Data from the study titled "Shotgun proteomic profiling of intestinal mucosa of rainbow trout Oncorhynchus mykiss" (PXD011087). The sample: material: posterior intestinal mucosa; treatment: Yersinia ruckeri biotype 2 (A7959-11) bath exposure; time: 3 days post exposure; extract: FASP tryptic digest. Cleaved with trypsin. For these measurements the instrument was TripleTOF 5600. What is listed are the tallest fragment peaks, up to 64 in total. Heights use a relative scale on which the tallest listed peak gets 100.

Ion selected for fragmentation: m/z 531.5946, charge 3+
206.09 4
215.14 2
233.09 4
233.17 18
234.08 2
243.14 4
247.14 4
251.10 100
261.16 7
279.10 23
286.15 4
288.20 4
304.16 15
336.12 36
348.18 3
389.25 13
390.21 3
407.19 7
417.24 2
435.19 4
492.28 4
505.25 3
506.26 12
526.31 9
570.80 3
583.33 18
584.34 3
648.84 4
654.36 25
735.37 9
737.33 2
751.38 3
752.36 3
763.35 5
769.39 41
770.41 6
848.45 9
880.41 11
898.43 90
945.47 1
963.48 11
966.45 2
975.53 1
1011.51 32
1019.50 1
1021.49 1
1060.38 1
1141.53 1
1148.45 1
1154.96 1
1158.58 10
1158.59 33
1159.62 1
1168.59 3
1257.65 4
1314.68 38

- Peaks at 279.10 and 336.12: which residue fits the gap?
  Subtraction gives 57.02, which matches the residue mass of glycine (G) (57.02).

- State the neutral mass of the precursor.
  The calculation (m/z − 1.00728) × 3 returns 1591.762 Da.

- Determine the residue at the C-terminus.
  Arginine (R)

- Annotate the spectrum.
  251.10 a_2, 898.43 y_8, 769.39 y_7, 1314.68 y_12, 336.12 b_3, 1158.59 y_10, 1011.51 y_9, 654.36 y_6, 279.10 b_2, 583.33 y_5, 304.16 GVF internal, 389.25 y_3, 506.26 y_9++, 526.31 y_4, 261.16 FL internal, 247.14 VF internal, 288.20 y_2, 648.84 y_12-H2O++, 1257.65 y_11, 570.80 y_10-H2O++, 751.38 y_7-H2O, 752.36 y_7-NH3, 215.14 TL internal

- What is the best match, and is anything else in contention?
  DYGVFLEDAGHTLR
Est. probability: 0.99

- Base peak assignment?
  For m/z 251.10, the assignment is a_2: the first 2 residues (DY), charge 1+, minus CO.

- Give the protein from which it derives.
  thioredoxin-dependent peroxiredoxin (prdx4, A0A8C7UPW4), residues 178 to 191; it is shared, with other genes numbering 9.